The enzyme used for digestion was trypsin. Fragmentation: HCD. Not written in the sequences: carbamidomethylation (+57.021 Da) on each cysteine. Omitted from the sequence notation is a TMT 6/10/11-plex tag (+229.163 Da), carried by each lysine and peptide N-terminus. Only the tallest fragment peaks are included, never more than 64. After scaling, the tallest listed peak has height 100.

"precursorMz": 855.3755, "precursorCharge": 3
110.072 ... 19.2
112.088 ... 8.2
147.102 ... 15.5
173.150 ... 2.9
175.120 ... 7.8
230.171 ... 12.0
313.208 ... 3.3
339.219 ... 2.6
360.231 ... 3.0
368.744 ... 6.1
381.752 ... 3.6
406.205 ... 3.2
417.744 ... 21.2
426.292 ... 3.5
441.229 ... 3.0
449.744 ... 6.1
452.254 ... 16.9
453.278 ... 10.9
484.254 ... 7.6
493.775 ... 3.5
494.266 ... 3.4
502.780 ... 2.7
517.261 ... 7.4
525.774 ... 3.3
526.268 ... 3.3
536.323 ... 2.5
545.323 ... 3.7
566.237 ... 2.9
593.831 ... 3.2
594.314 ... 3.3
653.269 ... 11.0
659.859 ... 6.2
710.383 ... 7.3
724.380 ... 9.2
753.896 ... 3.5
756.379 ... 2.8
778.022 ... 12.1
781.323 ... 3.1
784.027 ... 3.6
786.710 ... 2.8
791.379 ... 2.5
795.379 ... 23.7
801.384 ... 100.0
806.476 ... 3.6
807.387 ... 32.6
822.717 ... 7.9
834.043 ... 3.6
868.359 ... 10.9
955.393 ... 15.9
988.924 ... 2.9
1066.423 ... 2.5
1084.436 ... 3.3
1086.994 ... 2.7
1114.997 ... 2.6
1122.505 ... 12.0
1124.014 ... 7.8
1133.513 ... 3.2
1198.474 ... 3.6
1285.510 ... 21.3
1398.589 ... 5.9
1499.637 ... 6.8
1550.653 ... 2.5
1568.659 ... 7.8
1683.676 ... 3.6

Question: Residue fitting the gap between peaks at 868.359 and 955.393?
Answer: A difference of 87.034 is observed; it matches serine (S), residue mass 87.032.

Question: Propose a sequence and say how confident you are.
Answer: M(+15.99)LHRDS(+79.97)TISNESSQSCSSGR (98%)

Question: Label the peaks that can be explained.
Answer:
mz,ion
110.07,imm H
112.09,imm R-NH3
175.12,y1
230.17,cleaved tag
406.21,y4
426.29,b2-CH4SO
441.23,b5-NH3++
449.74,b5++
484.25,b6-H3PO4++
566.24,y5
653.27,y6
756.38,b11-H3PO4++
781.32,y7
822.72,precursor-H3PO4+++
834.04,precursor-CH4SO+++
868.36,y8
955.39,y9
988.92,y18-H3PO4++
1066.42,y10-H2O
1084.44,y10
1198.47,y11
1285.51,y12
1398.59,y13
1499.64,y14
1568.66,y15-H3PO4
1683.68,y16-H3PO4

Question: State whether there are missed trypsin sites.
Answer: 1, namely after R4.

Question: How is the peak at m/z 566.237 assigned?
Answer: m/z 566.237: y5, the last 5 residues (CSSGR), charge 1+.

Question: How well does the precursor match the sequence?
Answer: Since the calculated m/z is 855.3738, the error works out to +2.0 ppm.